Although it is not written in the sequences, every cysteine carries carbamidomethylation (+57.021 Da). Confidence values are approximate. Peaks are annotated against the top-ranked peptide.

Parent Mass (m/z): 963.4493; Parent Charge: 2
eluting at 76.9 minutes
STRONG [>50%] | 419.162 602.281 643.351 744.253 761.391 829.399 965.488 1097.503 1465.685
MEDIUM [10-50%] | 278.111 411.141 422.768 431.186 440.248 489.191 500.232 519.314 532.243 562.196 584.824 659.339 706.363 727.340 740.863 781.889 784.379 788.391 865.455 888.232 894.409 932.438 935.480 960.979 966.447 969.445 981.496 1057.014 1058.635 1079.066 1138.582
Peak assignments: y9 1097.503 | b4 489.191 | b5 +L 602.281 | b7 +NI 829.399 | y13-NH3++ 784.379
Plausible peptides:
1) [-17.0265]-QTEFLNIEPFDYEAAR (confidence 60%)
Measured neutral mass: 1924.884 Da

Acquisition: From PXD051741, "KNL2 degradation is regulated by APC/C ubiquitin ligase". Source species: Arabidopsis thaliana. Recorded for this sample: extract: IgG bead affinity purification, in-gel tryptic digest. The proteins underwent trypsin digestion. Tandem mass spectra were obtained on maXis.